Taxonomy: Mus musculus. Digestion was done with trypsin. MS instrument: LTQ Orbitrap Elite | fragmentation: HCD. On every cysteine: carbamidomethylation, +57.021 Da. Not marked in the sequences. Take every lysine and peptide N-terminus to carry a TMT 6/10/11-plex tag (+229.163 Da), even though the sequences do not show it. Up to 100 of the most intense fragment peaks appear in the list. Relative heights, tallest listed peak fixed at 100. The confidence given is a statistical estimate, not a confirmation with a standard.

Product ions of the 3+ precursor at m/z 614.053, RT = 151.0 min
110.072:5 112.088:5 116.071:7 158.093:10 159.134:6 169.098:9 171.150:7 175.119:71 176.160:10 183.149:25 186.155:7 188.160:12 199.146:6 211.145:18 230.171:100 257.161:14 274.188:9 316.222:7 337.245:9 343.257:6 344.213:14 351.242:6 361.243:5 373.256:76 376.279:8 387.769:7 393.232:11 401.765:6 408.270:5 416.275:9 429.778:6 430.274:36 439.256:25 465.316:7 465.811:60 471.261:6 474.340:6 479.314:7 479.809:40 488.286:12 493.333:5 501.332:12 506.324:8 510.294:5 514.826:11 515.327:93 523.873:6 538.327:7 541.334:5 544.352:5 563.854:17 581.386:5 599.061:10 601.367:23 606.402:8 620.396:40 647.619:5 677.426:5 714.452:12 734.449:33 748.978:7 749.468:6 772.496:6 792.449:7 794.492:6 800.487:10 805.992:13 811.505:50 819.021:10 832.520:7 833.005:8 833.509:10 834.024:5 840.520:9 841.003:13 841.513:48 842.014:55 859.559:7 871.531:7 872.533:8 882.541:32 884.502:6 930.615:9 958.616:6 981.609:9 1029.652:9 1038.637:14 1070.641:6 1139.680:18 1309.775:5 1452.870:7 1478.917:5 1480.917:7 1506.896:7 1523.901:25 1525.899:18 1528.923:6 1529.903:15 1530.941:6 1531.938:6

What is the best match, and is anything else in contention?
NKTGVAPIIDVVR, probability 0.99

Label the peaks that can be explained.
imm. R-NH3 at 112.088 | y1-NH3 at 158.093 | AP internal at 169.098 | VV-CO internal at 171.150 | y1 at 175.119 | PI-CO internal at 183.149 | VV internal at 199.146 | PI internal at 211.145 | intact tag at 230.171 | y2-NH3 at 257.161 | y2 at 274.188 | a1 at 316.222 | b1 at 344.213 | b2^2 at 351.242 | y3 at 373.256 | b3^2 at 401.765 | b4^2 at 430.274 | PIID internal at 439.256 | y4-NH3 at 471.261 | b5^2 at 479.809 | y4 at 488.286 | b6-H2O^2 at 506.324 | b6^2 at 515.327 | PIIDV internal at 538.327 | b7^2 at 563.854 | y5 at 601.367 | b8^2 at 620.396 | y6 at 714.452 | b10^2 at 734.449 | y12^2 at 748.978 | y7 at 811.505 | y8 at 882.541 | a5 at 930.615 | b5 at 958.616 | y9 at 981.609 | b6 at 1029.652 | y10 at 1038.637 | y11 at 1139.680 | y12-H2O at 1478.917

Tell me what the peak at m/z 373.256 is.
Identity of m/z 373.256: y3 - the last 3 residues (VVR), charge 1+.